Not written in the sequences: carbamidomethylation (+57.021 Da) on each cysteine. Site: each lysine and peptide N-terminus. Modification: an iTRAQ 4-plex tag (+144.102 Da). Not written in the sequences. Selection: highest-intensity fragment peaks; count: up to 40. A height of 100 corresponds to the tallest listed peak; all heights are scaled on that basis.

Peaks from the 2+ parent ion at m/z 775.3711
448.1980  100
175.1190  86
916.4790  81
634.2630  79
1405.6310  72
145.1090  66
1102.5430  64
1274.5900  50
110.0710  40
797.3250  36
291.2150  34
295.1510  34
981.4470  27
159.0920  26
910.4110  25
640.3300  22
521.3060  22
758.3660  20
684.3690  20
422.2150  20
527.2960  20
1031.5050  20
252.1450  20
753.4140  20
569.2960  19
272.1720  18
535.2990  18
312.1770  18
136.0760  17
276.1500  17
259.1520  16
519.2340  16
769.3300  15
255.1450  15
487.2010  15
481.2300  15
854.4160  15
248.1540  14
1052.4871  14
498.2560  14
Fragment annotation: imm. H (110.0710); imm. Y (136.0760); whole tag (145.1090); imm. W (159.0920); y1 (175.1190); a1 (248.1540); b1 (276.1500); y2-NH3 (295.1510); y2 (312.1770); b3 (448.1980); y3-NH3 (481.2300); y3 (498.2560); b4 (519.2340); y4 (569.2960); b5 (634.2630); y5 (640.3300); y6 (753.4140); a6 (769.3300); b6 (797.3250); b7 (910.4110); y7 (916.4790); b8 (981.4470); y8 (1031.5050); b9 (1052.4871); y9 (1102.5430); y11 (1274.5900)
Top hit: MGDADYLAAWHR, confident
Calculated mass: 1548.7265 Da
Precursor error: +0.7 ppm
Cleavages seen: 10 of 11
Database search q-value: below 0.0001
Organism: Mus musculus

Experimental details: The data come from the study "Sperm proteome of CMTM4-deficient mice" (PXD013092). The specimen is from Mus musculus. Cmtm4 knockout mice made by CRISPR-Cas9 show male infertility. Sperm proteins from pooled knockout and wild-type mice were compared by iTRAQ-labelled quantitative proteomics. The digest was prepared with trypsin. These spectra were measured on Q Exactive.